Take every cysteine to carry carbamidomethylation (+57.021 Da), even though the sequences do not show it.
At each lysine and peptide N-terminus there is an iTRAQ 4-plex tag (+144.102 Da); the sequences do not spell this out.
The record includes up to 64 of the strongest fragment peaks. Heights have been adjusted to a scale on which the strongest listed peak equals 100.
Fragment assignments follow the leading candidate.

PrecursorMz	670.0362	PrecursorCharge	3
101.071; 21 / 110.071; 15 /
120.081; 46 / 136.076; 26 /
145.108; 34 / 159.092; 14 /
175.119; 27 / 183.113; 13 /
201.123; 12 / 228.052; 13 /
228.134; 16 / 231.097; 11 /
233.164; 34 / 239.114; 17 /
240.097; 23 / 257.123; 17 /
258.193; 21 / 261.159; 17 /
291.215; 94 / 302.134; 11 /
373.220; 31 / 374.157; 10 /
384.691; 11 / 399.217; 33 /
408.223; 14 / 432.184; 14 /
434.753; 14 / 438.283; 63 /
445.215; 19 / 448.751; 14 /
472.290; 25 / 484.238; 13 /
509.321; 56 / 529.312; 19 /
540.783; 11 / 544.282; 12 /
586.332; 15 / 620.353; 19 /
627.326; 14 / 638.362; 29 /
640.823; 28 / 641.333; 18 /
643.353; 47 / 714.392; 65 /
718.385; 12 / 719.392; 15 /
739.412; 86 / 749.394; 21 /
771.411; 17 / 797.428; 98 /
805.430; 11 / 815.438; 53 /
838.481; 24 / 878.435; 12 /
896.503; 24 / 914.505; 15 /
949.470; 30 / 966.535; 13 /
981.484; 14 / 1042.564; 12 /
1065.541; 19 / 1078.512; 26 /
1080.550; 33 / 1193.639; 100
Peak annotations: 291.215 -> y1 +K; 438.283 -> y2 +F; 509.321 -> y3 +A; 638.362 -> y4 +E; 739.412 -> y5 +T; 838.481 -> y6 +V; 966.535 -> y7 +Q; 258.193 -> b1 +L; 373.220 -> b2 +D; 472.290 -> b3 +V; 529.312 -> b4 +G; 586.332 -> b5 +G; 643.353 -> b6 +G; 714.392 -> b7 +A; 815.438 -> b8 +T; 914.505 -> b9 +V; 1042.564 -> b10 +Q; 620.353 -> y4-H2O; 797.428 -> b8-H2O; 896.503 -> b9-H2O; 183.113 -> internal TV-H2O; 201.123 -> internal TV; 228.134 -> internal VQ; 231.097 -> internal TE; 257.123 -> internal QQ; 302.134 -> internal TEA; 101.071 -> immonium Q; 120.081 -> immonium F; 145.108 -> intact tag
Matches:
1. LDVGGGATVQQVTEAFK - secure, 99%
PTMs: only the fixed ones
Formula: C83[13C]6H146N22[15N]2O28
Mass error: -0.6 ppm
Explained intensity: 58%
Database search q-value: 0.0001
Protein: Succinate--CoA ligase [ADP-forming] subunit beta, mitochondrial (Sucla2, Q9Z2I9)
Neutral mass: 2007.087 Da
Residues the ladder does not order: none

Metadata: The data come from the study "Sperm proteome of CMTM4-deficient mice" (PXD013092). Biological source: Mus musculus. The sample: material: sperm; itraq mix: Cmtm4 knockout and wild type. Proteins were proteolysed with trypsin. The instrument in this experiment was Q Exactive.